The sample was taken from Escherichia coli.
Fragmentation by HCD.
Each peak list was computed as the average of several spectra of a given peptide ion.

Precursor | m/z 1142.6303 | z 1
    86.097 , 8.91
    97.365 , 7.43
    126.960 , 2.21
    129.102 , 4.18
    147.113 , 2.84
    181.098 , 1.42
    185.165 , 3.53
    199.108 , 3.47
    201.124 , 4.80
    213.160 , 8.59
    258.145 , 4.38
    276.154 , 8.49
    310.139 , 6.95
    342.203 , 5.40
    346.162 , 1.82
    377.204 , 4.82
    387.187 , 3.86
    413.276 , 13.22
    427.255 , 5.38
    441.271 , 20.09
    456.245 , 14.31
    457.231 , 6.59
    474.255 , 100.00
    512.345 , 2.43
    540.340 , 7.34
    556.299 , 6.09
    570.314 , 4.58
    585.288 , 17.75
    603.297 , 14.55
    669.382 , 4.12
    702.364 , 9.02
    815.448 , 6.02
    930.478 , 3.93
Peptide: LVDIVEPTEK (99%)
Calculated monoisotopic mass: 1141.6231 Da
Explained intensity: 88%
Bond coverage: 8 of 9
Protein match: Small ribosomal subunit protein uS10 (rpsJ, P0A7R5)
Annotation: 147.113 is y1, 276.154 is y2, 377.204 is y3, 474.255 is y4, 603.297 is y5, 702.364 is y6, 815.448 is y7, 930.478 is y8, 213.160 is b2, 441.271 is b4, 540.340 is b5, 669.382 is b6, 129.102 is y1-18, 258.145 is y2-18, 456.245 is y4-18, 585.288 is y5-18, 185.165 is a2, 413.276 is a4, 512.345 is a5, 181.098 is int(PT-18), 199.108 is int(PT), 342.203 is int(IVE), 427.255 is int(VDIV), 457.231 is int(DIVE), 86.097 is immonium L/I